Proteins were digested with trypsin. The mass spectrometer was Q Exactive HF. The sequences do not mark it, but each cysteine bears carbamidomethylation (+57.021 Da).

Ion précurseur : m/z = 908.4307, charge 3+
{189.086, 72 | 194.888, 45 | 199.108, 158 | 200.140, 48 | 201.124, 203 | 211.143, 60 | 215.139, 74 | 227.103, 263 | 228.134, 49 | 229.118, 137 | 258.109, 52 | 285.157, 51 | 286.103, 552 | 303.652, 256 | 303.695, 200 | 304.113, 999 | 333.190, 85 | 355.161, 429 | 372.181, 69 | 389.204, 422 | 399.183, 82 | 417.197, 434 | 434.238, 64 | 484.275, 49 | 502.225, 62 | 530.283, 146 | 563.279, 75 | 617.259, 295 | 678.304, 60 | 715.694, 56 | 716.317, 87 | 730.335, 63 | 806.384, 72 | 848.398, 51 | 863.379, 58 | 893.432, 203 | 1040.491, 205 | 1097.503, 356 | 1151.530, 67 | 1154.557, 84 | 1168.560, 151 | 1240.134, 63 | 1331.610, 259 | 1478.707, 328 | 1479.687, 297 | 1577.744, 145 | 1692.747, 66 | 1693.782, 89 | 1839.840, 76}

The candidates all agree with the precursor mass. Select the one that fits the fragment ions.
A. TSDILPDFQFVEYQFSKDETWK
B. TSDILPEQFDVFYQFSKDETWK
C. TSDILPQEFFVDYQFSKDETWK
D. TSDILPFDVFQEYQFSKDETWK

Choice B (TSDILPEQFDVFYQFSKDETWK).

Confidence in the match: almost certain, 99%
Peak labels:
333.190  y2 +WK
434.238  y3 +T
563.279  y4 +E
678.304  y5 +D
893.432  y7 +SK
1040.491  y8 +F
1168.560  y9 +Q
1331.610  y10 +Y
1478.707  y11 +F
1577.744  y12 +V
1839.840  y14 +FD
1097.503  y17²⁺ +PEQ
189.086  b2 +TS
304.113  b3 +D
417.197  b4 +I
530.283  b5 +L
1151.530  y9-NH3
286.103  b3-H2O
399.183  b4-H2O
389.204  a4
199.108  int PE-CO
201.124  int DI-CO
211.143  int LP
227.103  int PE
229.118  int DI
258.109  int EQ
355.161  int PEQ
502.225  int PEQF
716.317  int PEQFDV